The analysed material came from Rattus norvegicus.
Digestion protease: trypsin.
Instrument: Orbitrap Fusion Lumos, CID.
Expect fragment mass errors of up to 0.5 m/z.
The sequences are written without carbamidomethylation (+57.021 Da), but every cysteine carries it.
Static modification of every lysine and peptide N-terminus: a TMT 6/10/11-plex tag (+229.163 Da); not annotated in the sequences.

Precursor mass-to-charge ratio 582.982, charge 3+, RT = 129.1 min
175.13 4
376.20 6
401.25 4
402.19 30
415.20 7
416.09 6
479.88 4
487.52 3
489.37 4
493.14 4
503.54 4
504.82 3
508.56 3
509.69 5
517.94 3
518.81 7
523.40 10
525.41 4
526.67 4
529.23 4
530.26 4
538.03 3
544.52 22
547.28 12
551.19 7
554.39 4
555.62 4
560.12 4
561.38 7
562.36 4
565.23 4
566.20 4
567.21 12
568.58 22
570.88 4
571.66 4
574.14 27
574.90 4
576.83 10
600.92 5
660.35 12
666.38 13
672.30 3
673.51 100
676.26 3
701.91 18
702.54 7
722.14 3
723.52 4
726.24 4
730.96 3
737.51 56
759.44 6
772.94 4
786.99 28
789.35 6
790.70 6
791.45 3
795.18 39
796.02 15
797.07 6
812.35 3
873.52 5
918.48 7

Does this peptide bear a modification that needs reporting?
No reportable modification.

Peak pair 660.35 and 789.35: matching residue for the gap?
Spacing 129.00 -> glutamate (E), residue mass 129.04.

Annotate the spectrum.
175.13: y1, 402.19: b2, 479.88: b7^2+, 544.52: b8^2+, 547.28: y5, 574.14: b4, 600.92: b9^2+, 660.35: y6, 666.38: b10^2+, 673.51: y12^2+, 701.91: b11^2+, 730.96: y13^2+, 737.51: b12^2+, 786.99: b13^2+, 789.35: y7, 918.48: y8

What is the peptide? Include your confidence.
GDTAVREELMAAVR (confident, 99%)

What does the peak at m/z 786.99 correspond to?
Ion: b13^2+. m/z: 786.99. Corresponds to the first 13 residues (GDTAVREELMAAV), charge 2+.